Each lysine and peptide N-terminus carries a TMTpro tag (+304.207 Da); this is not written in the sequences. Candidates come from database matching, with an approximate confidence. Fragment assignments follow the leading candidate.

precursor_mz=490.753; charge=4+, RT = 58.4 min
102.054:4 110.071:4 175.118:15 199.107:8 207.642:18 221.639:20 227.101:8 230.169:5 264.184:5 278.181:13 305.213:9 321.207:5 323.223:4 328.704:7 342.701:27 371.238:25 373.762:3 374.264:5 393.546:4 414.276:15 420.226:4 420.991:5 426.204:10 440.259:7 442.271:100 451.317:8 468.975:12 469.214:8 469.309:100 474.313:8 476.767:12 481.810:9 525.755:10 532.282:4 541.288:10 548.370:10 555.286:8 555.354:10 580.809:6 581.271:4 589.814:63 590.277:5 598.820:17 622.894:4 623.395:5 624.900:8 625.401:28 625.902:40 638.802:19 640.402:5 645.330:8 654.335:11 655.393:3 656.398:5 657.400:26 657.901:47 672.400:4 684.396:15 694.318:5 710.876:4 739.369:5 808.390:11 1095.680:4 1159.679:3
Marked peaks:
175.12 → y1
371.24 → y3
469.21 → y8++
525.76 → y9++
590.28 → y10++
638.80 → y11++
426.20 → y11+++
442.27 → b1
221.64 → b1++
555.35 → b2
278.18 → b2++
684.40 → b3
342.70 → b3++
440.26 → y4-H3PO4
555.29 → y5-H3PO4
420.23 → y8-H3PO4++
476.77 → y9-H3PO4++
541.29 → y10-H3PO4++
581.27 → y10-H2O++
589.81 → y11-H3PO4++
654.34 → y12-H3PO4++
694.32 → y12-H2O++
710.88 → y13-H3PO4++
414.28 → a1
656.40 → a3
199.11 → int. EP-CO
227.10 → int. EP
102.05 → Imm-E
110.07 → Imm-H
305.21 → tag ion
Assignment: HIEPELAGRDS(ph)PVR (98%)
PTMs: phosphorylation on S11 | Molecular formula: C75[13C]7H136N23[15N]2O28P | Calculated mass: 1958.9900 Da | Matched intensity: 51% | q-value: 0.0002 | Neutral mass: 1958.983 Da | Order taken from the database: A7-S11, P12-V13

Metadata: Recorded for this sample: fraction: 5. Proteolysis: trypsin. MS/MS fragmentation: HCD.